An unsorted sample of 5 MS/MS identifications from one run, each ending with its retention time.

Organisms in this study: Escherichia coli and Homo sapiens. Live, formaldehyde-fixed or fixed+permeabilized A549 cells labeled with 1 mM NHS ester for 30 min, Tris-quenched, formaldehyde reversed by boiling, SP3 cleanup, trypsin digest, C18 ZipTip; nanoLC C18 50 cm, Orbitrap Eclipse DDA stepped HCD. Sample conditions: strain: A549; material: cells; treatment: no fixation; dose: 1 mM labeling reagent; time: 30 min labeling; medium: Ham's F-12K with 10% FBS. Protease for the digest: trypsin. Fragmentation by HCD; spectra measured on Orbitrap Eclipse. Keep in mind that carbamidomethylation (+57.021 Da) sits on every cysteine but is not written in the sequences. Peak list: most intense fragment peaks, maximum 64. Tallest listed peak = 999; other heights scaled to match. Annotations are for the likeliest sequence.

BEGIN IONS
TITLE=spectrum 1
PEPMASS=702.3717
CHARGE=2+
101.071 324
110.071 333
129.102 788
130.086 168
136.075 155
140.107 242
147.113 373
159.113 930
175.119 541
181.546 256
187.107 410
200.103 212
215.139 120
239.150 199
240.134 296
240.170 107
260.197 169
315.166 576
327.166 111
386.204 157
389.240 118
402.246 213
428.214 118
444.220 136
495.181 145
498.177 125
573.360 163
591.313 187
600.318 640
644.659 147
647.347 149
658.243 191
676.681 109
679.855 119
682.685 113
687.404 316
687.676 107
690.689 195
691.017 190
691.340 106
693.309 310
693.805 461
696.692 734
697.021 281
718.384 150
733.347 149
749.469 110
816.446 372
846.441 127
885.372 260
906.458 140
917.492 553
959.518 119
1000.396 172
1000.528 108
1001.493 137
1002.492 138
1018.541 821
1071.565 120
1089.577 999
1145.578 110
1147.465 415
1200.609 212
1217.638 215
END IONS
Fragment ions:
- y1, 147.113
- y2, 260.197
- y3, 389.240
- y4, 573.360
- y5, 687.404
- y6, 816.446
- y7, 917.492
- y8, 1018.541
- y9, 1089.577
- y10, 1217.638
- b2, 187.107
- b3, 315.166
- b4, 386.204
- y1-H2O, 129.102
- y1-NH3, 130.086
- y8-H2O, 1000.528
- y9-H2O, 1071.565
- y10-NH3, 1200.609
- y10-H2O 2+, 600.318
- a2, 159.113
- internal QA, 200.103
- internal ENK(+56.03), 428.214
- immonium Q, 101.071
Assignment: SVQATTENK(+56.03)ELK - 0.90
Eluted at 45.9 min

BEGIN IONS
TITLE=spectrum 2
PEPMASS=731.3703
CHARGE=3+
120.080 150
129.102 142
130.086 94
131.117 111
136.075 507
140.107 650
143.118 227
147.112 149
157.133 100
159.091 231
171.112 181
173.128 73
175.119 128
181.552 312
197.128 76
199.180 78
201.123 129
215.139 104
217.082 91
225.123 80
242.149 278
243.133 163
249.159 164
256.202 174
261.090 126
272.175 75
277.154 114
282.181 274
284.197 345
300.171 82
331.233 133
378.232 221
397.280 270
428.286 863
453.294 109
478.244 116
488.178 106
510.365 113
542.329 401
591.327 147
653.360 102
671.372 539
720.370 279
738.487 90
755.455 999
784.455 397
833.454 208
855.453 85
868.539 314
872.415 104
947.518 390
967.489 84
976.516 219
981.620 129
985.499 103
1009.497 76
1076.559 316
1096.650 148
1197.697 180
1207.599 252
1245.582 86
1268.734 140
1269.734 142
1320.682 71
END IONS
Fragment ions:
- y1, 147.112
- y2, 331.233
- y3, 428.286
- y4, 542.329
- y5, 671.372
- y6, 784.455
- y7, 947.518
- y8, 1076.559
- y9, 1207.599
- y10, 1320.682
- b2, 171.112
- b3, 284.197
- b8, 872.415
- b9, 985.499
- b11, 1245.582
- y1-H2O, 129.102
- y1-NH3, 130.086
- y5-H2O, 653.360
- b9-H2O, 967.489
- a2, 143.118
- a3, 256.202
- internal TL-H2O, 197.128
- internal TL, 215.139
- internal DT, 217.082
- internal LE-H2O, 225.123
- internal LE, 243.133
- internal YL-CO, 249.159
- internal ME, 261.090
- internal IW-CO, 272.175
- internal YL, 277.154
- internal PK(+56.03), 282.181
- internal IW, 300.171
- internal WGED, 488.178
- immonium Y, 136.075
- immonium W, 159.091
Assignment: GIIWGEDTLMEYLENPK(+56.03)K - 0.90
Eluted at 197.3 min

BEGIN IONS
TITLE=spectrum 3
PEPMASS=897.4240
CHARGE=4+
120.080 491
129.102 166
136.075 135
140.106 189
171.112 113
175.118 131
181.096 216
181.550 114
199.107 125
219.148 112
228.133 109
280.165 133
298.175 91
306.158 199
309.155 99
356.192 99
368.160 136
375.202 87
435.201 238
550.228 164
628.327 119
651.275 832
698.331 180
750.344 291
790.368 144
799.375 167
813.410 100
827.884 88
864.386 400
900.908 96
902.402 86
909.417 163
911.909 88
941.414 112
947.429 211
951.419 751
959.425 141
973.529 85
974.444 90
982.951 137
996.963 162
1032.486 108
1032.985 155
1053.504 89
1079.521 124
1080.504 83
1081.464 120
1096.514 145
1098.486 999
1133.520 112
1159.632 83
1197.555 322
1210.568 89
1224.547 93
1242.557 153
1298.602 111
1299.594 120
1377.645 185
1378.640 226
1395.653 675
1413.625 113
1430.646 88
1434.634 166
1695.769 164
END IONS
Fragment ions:
- y1, 175.118
- y2, 306.158
- y3, 435.201
- y4, 550.228
- y5, 651.275
- y6, 750.344
- y7, 864.386
- y8, 951.419
- y9, 1098.486
- y10, 1197.555
- y11, 1298.602
- y12, 1395.653
- y12 2+, 698.331
- b6, 628.327
- b9, 902.402
- b10, 959.425
- b12, 1242.557
- b14, 1413.625
- b15 2+, 799.375
- b16 2+, 827.884
- b17 2+, 909.417
- b18 2+, 982.951
- b19 2+, 1032.486
- b20 2+, 1096.514
- y9-NH3, 1081.464
- y12-H2O, 1377.645
- y12-NH3, 1378.640
- b10-H2O, 941.414
- b12-H2O, 1224.547
- b15-H2O 2+, 790.368
- b17-NH3 2+, 900.908
- b18-NH3 2+, 974.444
- internal PT-CO, 171.112
- internal PT-H2O, 181.096
- internal PT, 199.107
- internal VQ, 228.133
- internal PTV-H2O, 280.165
- internal PTV, 298.175
- internal GNK(+56.03), 356.192
- internal GYF, 368.160
- internal FVQ, 375.202
- immonium F, 120.080
- immonium Y, 136.075
- b19 2+ M+1, 1032.985
- y11 M+1, 1299.594
Assignment: EGAKLECGGGPWGNK(+56.03)GYFVQPTVFSNVTDEMR - 0.85
Eluted at 167.7 min

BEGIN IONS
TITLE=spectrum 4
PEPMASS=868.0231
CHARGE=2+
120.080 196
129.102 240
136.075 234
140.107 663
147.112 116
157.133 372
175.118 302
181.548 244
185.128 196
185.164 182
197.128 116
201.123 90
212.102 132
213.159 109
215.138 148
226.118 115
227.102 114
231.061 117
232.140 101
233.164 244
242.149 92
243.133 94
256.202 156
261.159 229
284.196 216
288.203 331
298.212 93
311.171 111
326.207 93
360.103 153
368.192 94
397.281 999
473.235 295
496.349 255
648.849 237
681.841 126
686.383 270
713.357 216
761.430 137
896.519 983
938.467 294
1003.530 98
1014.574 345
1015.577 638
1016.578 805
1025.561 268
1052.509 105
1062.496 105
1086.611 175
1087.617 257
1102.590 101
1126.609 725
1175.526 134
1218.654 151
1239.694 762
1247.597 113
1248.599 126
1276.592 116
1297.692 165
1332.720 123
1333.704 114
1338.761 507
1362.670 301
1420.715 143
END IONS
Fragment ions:
- y1, 175.118
- y2, 288.203
- y6, 686.383
- y8, 896.519
- y9, 1025.561
- y10, 1126.609
- y11, 1239.694
- y12, 1338.761
- b2, 213.159
- b3, 397.281
- b4, 496.349
- y4-NH3, 473.235
- a2, 185.164
Assignment: VIK(+56.03)VITEPIPVSDLR - 0.90
Eluted at 140.5 min

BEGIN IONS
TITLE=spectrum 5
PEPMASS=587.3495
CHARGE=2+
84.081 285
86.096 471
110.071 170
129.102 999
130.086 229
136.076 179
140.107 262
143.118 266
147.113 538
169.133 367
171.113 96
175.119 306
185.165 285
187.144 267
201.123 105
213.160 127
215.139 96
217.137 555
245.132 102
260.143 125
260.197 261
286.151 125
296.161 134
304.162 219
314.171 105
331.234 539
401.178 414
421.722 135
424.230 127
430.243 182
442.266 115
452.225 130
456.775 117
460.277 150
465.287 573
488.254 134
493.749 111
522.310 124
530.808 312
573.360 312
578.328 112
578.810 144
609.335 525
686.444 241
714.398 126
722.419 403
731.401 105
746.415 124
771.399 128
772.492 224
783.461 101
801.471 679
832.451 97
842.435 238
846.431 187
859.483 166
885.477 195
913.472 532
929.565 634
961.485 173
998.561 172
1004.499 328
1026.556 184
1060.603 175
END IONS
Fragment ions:
- y1, 147.113
- y2, 331.234
- y3, 460.277
- y4, 573.360
- y5, 686.444
- y6, 801.471
- y7, 929.565
- y7 2+, 465.287
- y8, 1060.603
- y8 2+, 530.808
- b2, 245.132
- b4, 488.254
- y1-H2O, 129.102
- y1-NH3, 130.086
- y3-H2O, 442.266
- y6-H2O, 783.461
- y7-NH3 2+, 456.775
- a2, 217.137
- immonium K-NH3, 84.081
- immonium L/I, 86.096
Assignment: IMKDILEK(+56.03)K - 0.90
Eluted at 66.1 min